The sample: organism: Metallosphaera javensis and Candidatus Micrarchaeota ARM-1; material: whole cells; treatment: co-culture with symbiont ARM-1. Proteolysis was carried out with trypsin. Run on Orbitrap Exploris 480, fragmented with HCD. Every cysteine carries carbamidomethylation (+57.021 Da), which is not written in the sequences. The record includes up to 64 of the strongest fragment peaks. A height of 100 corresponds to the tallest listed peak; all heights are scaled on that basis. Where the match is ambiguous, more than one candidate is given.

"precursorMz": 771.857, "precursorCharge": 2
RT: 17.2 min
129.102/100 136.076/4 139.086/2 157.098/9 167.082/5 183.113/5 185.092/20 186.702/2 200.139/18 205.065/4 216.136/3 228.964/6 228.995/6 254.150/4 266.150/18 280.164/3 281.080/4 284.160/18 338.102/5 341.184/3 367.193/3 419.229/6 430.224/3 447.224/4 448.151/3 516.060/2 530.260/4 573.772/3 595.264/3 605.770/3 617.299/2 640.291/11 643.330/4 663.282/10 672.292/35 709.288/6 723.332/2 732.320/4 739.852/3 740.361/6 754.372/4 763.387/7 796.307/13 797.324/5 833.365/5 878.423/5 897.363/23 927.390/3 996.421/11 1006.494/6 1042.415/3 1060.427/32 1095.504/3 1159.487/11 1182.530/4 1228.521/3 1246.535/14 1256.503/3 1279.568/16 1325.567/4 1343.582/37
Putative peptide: AKPSVYTSKDQGM(+15.99)D
Match confidence: 0.99
Other contenders: -
Chemical formula: C64H103N17O25S; Calculated monoisotopic mass: 1541.7032 Da; Share of listed intensity explained: 61%; Precursor neutral mass: 1541.699 Da
Marked peaks: imm. Y at 136.08; int. PS-CO at 157.10; int. PS-H2O at 167.08; b2-NH3 at 183.11; int. PS at 185.09; b2 at 200.14; int. GM(+15.99) at 205.07; int. SK at 216.14; int. PSV-H2O at 266.15; b3-NH3 at 280.16; y2 at 281.08; int. PSV at 284.16; y3 at 338.10; b4-NH3 at 367.19; int. PSVY at 447.22; y4-H2O at 448.15; y12-CH4SO++ at 640.29; y12-H2O++ at 663.28; y12++ at 672.29; y6 at 709.29; y7-CH4SO at 732.32; y7 at 796.31; y8-CH4SO at 833.37; y8 at 897.36; y9-H2O at 1042.42; y9 at 1060.43; y10-CH4SO at 1095.50; y10 at 1159.49; y11-CH4SO at 1182.53; y11-H2O at 1228.52; y11 at 1246.54; y12-H2O at 1325.57; y12 at 1343.58